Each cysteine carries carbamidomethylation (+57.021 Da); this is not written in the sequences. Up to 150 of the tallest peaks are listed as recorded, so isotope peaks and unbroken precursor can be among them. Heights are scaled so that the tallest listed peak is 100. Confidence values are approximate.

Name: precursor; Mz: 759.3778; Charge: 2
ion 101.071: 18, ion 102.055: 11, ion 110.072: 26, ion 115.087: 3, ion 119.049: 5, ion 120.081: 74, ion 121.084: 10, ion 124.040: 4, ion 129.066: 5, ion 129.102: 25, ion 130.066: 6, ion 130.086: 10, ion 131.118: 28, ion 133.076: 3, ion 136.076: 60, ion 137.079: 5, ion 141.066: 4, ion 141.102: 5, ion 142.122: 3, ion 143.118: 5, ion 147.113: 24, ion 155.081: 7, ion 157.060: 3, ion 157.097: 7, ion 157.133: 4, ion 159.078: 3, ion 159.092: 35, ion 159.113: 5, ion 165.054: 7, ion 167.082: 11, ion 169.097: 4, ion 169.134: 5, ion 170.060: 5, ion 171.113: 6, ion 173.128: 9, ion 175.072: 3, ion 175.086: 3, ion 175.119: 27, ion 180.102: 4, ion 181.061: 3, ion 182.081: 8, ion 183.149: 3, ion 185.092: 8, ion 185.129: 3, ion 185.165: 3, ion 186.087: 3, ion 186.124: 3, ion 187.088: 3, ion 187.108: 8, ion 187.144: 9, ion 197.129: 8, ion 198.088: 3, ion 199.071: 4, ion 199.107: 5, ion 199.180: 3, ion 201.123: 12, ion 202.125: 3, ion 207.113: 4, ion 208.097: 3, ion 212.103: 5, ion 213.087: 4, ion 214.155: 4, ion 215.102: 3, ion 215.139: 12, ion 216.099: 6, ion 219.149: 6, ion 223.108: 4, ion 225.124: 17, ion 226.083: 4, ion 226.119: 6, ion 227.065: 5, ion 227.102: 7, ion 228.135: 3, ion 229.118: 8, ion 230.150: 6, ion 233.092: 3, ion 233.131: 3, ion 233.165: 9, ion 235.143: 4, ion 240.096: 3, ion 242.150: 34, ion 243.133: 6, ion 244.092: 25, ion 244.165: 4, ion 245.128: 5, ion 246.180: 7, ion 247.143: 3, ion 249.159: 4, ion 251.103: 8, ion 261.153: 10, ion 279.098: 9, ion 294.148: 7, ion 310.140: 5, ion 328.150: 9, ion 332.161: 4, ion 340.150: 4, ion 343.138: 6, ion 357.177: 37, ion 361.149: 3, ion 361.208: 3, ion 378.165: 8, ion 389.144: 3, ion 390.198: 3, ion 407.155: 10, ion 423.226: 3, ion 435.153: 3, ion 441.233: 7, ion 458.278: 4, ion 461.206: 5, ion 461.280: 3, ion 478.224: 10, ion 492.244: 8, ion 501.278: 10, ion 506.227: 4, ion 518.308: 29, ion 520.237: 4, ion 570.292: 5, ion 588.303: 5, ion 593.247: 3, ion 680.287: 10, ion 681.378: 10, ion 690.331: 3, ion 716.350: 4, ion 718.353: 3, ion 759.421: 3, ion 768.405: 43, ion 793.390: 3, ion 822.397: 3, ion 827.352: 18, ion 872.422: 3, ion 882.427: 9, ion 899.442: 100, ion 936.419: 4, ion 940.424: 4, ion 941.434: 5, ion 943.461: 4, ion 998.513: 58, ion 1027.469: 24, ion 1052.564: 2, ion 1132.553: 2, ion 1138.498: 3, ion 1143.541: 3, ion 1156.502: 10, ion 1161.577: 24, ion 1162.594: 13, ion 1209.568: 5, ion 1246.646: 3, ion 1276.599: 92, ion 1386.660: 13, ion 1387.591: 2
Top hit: IQDYVMSYPFVR - very strong, 99%
Modifications: none; Calculated mass: 1516.7384 Da; Precursor mass error: +1.7 ppm; Share of listed intensity explained: 51%; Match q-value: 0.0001; Source protein: Trifunctional enzyme subunit alpha, mitochondrial (hadhab, A3KMH5); Taxon: Danio rerio
Marked peaks: 899.442 [y7], 1276.599 [y10], 120.081 [F immonium], 136.076 [Y immonium], 998.513 [y8], 768.405 [y6], 357.177 [b3], 242.150 [b2], 518.308 [y4], 175.119 [y1], 244.092 [int(QD)], 1161.577 [y9], 101.071 [Q immonium], 225.124 [b2-17], 1386.660 [y11-18], 501.278 [y4-17], 681.378 [y5], 407.155 [int(QDY)], 121.084 [F immonium iso1], 279.098 [int(DY)], 251.103 [int(SY)], 378.165 [int(DYV)], 492.244 [a4], 216.099 [int(QD-28)], 219.149 [int(FV-28)], 245.128 [int(PF)], 137.079 [Y immonium iso1], 506.227 [int(QDYV)], 340.150 [b3-17], 223.108 [int(SY-28)], 520.237 [b4], 214.155 [a2], 247.143 [int(FV)], 233.092 [int(SY-18)]

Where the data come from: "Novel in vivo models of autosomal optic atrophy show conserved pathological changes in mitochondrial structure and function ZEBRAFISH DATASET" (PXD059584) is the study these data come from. Organism of origin: Danio rerio. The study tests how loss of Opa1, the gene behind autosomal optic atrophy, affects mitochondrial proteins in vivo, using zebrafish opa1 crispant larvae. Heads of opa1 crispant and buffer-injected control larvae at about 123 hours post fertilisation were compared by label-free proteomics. Conditions of this sample: material: larval heads. The proteins underwent trypsin digestion. Which instrument? Q Exactive. Fragment m/z values are singly charged equivalents where a charge could be assigned, and as recorded otherwise.